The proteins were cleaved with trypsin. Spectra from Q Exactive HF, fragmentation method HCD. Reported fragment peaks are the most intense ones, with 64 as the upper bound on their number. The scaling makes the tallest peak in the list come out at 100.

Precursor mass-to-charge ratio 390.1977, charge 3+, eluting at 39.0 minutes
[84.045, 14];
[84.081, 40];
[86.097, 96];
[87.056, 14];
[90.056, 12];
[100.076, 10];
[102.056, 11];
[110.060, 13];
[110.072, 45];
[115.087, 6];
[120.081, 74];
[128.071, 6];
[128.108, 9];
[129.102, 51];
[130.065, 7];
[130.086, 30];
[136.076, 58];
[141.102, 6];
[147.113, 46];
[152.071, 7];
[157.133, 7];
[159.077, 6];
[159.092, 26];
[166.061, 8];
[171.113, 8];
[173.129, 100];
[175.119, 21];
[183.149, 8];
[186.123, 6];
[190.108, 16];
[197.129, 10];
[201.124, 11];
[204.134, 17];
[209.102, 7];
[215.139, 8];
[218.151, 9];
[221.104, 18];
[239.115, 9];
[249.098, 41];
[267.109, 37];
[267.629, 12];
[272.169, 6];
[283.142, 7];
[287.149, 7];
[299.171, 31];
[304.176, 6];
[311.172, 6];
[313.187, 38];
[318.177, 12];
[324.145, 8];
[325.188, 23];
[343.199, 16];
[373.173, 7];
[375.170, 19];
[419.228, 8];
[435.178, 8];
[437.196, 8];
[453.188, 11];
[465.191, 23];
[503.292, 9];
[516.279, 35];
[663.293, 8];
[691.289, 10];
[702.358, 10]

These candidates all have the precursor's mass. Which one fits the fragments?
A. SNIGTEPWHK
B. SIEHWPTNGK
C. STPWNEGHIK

Candidate B. A count of matched b and y ions gives 1 for A, 7 for B and 1 for C.

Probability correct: 0.99
Peak assignments:
84.045	imm E-H2O
84.081	imm K-NH3
86.097	imm L/I
87.056	imm N
102.056	imm E
110.072	imm H
129.102	y1-H2O+
130.086	y1-NH3+
147.113	y1+
159.092	imm W
173.129	a2+
186.123	y2-H2O+
201.124	b2+
204.134	y2+
318.177	y3+
419.228	y4+
435.178	int(EHW-H2O)
453.188	int(EHW)
516.279	y5+
702.358	y6+